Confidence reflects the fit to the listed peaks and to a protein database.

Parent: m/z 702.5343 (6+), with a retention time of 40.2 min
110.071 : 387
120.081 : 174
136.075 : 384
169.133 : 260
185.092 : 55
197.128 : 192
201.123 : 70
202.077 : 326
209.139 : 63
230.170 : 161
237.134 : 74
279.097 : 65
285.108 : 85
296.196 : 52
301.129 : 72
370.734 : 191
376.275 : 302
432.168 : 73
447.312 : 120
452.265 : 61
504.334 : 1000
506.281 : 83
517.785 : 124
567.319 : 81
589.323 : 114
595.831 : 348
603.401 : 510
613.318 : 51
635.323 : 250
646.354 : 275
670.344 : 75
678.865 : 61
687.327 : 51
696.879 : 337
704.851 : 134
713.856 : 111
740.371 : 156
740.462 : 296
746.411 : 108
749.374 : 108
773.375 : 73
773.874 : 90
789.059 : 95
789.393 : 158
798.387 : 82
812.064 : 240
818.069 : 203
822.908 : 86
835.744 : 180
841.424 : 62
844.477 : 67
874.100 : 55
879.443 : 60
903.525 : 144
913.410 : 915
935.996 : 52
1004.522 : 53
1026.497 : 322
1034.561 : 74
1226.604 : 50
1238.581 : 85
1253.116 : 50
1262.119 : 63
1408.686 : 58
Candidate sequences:
  [TMT6plex]-FEEYDLPN[Deamidated]GLHVILHQDNSAPVVTTGVMYHVGAK[TMT6plex], 95%
Mods: a TMT 6/10/11-plex tag on the N-terminus, deamidation on N8 and a TMT 6/10/11-plex tag on K34
Chemical formula: C185[13C]8H295N45[15N]2O56S
Monoisotopic mass: 4209.1611 Da
Precursor mass error: +0.3 ppm
Explained intensity: 83%
Backbone bonds with an ion: 28 of 33
Order taken from the database: F1-E2, P7-N8, G9-L10, Q16-N18
Peaks accounted for: y1 +K[TMT6plex] = 376.28, y2 +A = 447.31, y3 +G = 504.33, y4 +V = 603.40, y5 +H = 740.46, y5++ = 370.73, y6 +Y = 903.53, y6++ = 452.27, y7 +M = 1034.56, y7++ = 517.79, y8++ +V = 567.32, y9++ +G = 595.83, y10++ +T = 646.35, y11++ +T = 696.88, y12++ +V = 746.41, y14++ +PV = 844.48, b2 +[TMT6plex]-FE = 506.28, b3 +E = 635.32, b4 +Y = 798.39, b5 +D = 913.41, b6 +L = 1026.50, b8 +PN[Deamidated] = 1238.58, b10 +GL = 1408.69, b11++ +H = 773.38, b12++ +V = 822.91, b13++ +I = 879.44, b14++ +L = 936.00, b15++ +H = 1004.52, b18+++ +QDN = 789.06, b19++ +S = 1226.60, b19+++ = 818.07, b20++ +A = 1262.12, b21+++ +P = 874.10, b20-H2O++ = 1253.12, PV-CO internal = 169.13, PV internal = 197.13, VT internal = 201.12, HV-CO internal = 209.14, HV internal = 237.13, YD internal = 279.10, PVV internal = 296.20, YH internal = 301.13, MYH internal = 432.17, immonium H = 110.07, immonium F = 120.08, immonium Y = 136.08, cleaved tag = 230.17, b11++ M+1 = 773.87, b18+++ M+1 = 789.39

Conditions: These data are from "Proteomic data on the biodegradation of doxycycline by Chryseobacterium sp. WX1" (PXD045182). The sample was sourced from Chryseobacterium sp. P567. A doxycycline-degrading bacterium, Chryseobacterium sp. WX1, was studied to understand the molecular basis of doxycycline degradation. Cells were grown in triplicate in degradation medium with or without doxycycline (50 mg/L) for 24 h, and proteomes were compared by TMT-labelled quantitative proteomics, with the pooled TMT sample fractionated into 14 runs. The sample: strain: WX1; material: cells; time: 24 h; medium: doxycycline degradation medium. The digestion used trypsin. The spectra come from Orbitrap Exploris 480, and fragmentation was by HCD.